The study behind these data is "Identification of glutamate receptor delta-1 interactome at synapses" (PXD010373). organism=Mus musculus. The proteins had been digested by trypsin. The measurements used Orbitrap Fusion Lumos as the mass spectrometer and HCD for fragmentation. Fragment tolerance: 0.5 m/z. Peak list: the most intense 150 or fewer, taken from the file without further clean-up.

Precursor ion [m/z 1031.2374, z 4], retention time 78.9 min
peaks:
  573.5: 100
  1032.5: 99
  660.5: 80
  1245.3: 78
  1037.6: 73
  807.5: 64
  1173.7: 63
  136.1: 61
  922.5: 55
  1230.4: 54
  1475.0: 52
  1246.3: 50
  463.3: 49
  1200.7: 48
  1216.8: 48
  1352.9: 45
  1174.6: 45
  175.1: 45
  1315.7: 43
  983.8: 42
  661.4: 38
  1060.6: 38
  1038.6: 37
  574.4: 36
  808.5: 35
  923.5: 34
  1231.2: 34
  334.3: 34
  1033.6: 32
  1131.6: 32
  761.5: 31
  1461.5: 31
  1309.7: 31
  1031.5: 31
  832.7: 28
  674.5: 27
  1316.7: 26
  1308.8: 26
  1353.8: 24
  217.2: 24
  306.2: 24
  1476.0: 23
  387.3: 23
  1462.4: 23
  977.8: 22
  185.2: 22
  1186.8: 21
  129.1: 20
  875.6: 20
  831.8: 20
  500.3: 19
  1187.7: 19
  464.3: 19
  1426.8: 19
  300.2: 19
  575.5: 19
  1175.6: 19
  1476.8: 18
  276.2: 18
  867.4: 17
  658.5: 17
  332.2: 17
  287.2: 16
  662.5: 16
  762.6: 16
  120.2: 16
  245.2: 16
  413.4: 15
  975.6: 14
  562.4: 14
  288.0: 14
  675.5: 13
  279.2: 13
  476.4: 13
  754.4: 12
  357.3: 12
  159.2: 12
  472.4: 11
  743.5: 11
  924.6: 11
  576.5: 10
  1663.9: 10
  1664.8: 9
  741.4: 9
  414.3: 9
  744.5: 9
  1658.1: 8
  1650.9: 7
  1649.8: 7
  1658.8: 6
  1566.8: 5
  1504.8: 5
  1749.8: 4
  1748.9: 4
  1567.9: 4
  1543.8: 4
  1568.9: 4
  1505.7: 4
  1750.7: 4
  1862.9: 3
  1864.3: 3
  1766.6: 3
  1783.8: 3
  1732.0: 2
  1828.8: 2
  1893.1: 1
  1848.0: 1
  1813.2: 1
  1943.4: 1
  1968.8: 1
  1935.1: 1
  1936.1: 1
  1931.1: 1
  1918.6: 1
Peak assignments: 175.1 is y1 +R, 276.2 is y2 +T, 476.4 is y4 +SI, 573.5 is y5 +P, 287.2 is y5++, 660.5 is y6 +S, 807.5 is y7 +F, 922.5 is y8 +D, 1037.6 is y9 +D, 1200.7 is y10 +Y, 1315.7 is y11 +D, 658.5 is y11++, 875.6 is y15++, 1862.9 is y16 +L, 1216.8 is y22++, 1245.3 is y23++ +G, 1309.7 is y24++ +Q(+0.98), 1352.9 is y25++ +S, 1426.8 is y26++ +F, 1475.0 is y27++ +P, 983.8 is y27+++, 357.3 is b3 +VKE, 674.5 is b6 +FGI, 761.5 is b7 +S, 1060.6 is b10 +PSD, 1173.7 is b11 +I, 1504.8 is b14 +PFS, 754.4 is b22+++, 1732.0 is b32++, 743.5 is b7-H2O, 1766.6 is b33-H2O++, 120.2 is imm. F, 136.1 is imm. Y, 574.4 is y5 isotope, 661.4 is y6 isotope, 675.5 is b6 isotope, 762.6 is b7 isotope, 808.5 is y7 isotope, 923.5 is y8 isotope, 1038.6 is y9 isotope, 1174.6 is b11 isotope, 1316.7 is y11 isotope, 1505.7 is b14 isotope
Likeliest peptide: VKEFGISPSDIPFSQ(+0.98)GGGSRPDLSPSYDYDDFSPSITR
Posterior probability: 0.60
Other possibilities: another sequence or form, 0.40